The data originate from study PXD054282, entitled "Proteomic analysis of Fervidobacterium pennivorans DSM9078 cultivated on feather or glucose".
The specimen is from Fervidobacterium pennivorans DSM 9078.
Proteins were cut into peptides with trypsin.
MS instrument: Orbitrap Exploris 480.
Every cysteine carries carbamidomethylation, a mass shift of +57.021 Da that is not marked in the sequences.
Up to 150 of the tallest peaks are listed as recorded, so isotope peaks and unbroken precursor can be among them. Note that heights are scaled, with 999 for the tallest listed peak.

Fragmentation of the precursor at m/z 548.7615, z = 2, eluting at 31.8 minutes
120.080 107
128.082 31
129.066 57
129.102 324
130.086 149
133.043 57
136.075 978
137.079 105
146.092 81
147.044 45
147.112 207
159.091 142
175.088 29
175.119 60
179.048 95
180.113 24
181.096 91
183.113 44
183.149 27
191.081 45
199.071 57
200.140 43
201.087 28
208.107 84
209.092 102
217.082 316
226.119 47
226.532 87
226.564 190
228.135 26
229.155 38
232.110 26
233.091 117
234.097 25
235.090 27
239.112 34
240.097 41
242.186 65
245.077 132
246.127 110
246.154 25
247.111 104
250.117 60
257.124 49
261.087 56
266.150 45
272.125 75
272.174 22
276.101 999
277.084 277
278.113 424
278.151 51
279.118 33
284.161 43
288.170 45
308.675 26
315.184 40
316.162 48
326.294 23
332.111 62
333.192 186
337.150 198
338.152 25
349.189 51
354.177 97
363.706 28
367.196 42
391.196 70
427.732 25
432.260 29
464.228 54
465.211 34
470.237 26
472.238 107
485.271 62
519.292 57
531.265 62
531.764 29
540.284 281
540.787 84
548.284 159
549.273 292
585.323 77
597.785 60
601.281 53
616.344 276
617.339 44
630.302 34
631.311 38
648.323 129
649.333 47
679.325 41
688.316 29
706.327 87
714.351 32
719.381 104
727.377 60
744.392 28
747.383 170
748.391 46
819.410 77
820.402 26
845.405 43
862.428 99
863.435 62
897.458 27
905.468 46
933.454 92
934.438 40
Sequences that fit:
#1 YNIKEVDES (very strong, 99%)
Mods: none; Mass error: +0.0 ppm; Backbone bonds with an ion: 5 of 8; Source protein: Chemotaxis protein CheA (Ferpe_0477, H9UAS3); Organism: Fervidobacterium pennivorans; Observed mass: 1095.508 Da; Termini: one end was not made by the enzyme; Residues the ladder does not order: E5-D7, E8-S9
Marked peaks: 136.08 [Imm-Y], 137.08 [Imm-Y 13C], 217.08 [y2-H2O], 235.09 [y2], 250.12 [a2], 261.09 [b2-NH3], 278.11 [b2], 279.12 [b2 13C], 316.16 [b5-NH3²⁺], 332.11 [y3-H2O], 391.20 [b3], 472.24 [int(KEVD)], 485.27 [int(NIKE)], 519.29 [b4], 631.31 [b5-NH3], 688.32 [y6-H2O], 706.33 [y6], 819.41 [y7], 845.41 [b7-NH3], 862.43 [b7], 863.44 [b7 13C], 933.45 [y8]